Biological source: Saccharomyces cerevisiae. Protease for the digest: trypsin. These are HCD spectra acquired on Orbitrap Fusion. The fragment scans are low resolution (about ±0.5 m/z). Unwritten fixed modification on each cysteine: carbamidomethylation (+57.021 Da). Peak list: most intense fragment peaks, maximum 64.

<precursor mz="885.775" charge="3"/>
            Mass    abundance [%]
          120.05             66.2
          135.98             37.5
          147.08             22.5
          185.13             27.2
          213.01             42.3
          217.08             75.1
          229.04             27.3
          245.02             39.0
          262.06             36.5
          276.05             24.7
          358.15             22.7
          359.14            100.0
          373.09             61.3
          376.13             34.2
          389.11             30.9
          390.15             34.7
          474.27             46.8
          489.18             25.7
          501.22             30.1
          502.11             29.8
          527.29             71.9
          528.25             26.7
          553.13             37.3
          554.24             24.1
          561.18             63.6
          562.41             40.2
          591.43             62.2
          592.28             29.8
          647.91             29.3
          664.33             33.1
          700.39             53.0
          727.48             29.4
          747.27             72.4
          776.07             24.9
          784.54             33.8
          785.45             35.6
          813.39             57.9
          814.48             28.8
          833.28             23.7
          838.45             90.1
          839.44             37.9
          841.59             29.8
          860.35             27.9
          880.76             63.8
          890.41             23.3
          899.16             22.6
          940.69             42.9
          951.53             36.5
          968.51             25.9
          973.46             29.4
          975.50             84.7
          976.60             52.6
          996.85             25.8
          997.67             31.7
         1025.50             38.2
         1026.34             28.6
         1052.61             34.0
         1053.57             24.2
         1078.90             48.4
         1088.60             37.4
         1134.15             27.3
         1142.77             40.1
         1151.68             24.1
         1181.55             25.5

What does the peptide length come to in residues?
23 residues in total.

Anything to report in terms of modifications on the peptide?
No, none.

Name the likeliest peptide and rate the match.
VMRPTDIPDVGLLCDLLWSDPDK
Confidence in the match: 0.99

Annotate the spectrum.
y3 at 359.14, y6 at 747.27, y5 at 561.18, b11^2 at 591.43, b7 at 813.39, b6 at 700.39, y4 at 474.27, b9 at 1025.50, y9 at 1088.60, y2 at 262.06, b14^2 at 784.54, y8 at 973.46, b12^2 at 647.91, b7 13C at 814.48, b9 13C at 1026.34, y7 at 860.35, b11 at 1181.55, y1 at 147.08

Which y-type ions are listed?
y1, y2, y3, y4, y5, y6, y7, y8 and y9.

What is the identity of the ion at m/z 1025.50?
The m/z 1025.50 peak is b9, meaning the first 9 residues (VMRPTDIPD), charge 1+.

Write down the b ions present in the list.
b6, b7, b9, b11, b12 and b14.